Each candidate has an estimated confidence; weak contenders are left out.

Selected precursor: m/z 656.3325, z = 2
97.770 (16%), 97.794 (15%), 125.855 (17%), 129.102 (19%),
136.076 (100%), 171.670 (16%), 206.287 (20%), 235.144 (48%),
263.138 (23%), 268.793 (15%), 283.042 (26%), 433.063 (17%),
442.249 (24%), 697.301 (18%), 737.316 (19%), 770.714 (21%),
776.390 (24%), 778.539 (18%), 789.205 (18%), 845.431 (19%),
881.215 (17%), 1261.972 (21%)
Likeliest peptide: YVGFGNTVTPEK
Confidence: 0.60
Close rivals: nothing close
Peak labels: 845.431 = y8, 263.138 = b2, 129.102 = y1-H2O, 235.144 = a2, 136.076 = imm. Y

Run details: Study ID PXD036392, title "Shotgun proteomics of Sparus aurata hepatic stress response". Source organism: Sparus aurata. Recorded for this sample: material: liver; trial: overcrowding; time: 54 days. Digestion: trypsin. The experiment used Q Exactive as its mass spectrometer.